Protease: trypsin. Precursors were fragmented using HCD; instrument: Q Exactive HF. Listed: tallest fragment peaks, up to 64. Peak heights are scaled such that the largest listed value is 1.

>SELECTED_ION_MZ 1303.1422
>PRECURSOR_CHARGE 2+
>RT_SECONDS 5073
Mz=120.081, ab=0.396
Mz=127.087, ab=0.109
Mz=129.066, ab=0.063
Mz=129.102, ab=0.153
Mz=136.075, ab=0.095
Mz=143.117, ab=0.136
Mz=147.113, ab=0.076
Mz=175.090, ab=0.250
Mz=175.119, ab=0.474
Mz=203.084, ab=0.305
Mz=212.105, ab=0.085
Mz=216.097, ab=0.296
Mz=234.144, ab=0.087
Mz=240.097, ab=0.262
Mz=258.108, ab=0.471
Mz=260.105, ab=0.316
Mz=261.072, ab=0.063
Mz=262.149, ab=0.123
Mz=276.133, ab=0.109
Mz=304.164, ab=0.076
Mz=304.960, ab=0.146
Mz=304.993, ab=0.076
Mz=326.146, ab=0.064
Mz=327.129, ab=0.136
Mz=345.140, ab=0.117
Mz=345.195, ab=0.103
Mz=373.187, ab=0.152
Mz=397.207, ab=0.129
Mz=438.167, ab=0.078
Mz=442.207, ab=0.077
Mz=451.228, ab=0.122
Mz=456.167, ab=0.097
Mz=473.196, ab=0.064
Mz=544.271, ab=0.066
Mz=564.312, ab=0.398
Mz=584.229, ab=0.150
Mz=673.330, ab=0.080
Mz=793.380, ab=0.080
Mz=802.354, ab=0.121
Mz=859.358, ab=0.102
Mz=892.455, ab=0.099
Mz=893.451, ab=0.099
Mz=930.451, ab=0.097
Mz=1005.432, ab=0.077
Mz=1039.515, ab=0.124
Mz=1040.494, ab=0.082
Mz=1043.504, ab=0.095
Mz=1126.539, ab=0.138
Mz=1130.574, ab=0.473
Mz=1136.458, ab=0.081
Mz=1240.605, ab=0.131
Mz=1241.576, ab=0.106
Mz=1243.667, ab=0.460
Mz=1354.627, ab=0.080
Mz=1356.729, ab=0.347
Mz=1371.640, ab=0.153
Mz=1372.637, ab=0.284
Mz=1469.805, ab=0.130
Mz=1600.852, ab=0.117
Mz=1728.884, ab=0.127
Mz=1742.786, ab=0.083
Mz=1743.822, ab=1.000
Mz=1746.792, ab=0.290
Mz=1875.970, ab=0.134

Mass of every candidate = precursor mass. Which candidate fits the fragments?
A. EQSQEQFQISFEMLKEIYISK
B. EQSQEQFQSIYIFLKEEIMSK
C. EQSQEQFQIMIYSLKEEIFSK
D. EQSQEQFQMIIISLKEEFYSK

Answer: D (EQSQEQFQMIIISLKEEFYSK). In terms of matched b and y ions, the counts are 8 for A, 8 for B, 10 for C and 18 for D.

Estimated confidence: 99%
Peak assignments: 147.113 (y1), 234.144 (y2), 397.207 (y3), 544.271 (y4), 673.330 (y5), 802.354 (y6), 930.451 (y7), 1130.574 (y9), 1243.667 (y10), 1356.729 (y11), 1469.805 (y12), 1600.852 (y13), 1875.970 (y15), 258.108 (b2), 345.140 (b3), 473.196 (b4), 1005.432 (b8), 1136.458 (b9), 129.102 (y1-H2O), 240.097 (b2-H2O), 327.129 (b3-H2O), 456.167 (b4-NH3), 584.229 (b5-H2O), 859.358 (b7-H2O), 893.451 (b15-H2O²⁺), 216.097 (internal QS), 260.105 (internal QM), 276.133 (internal QF), 373.187 (internal QMI), 120.081 (Imm-F), 136.075 (Imm-Y)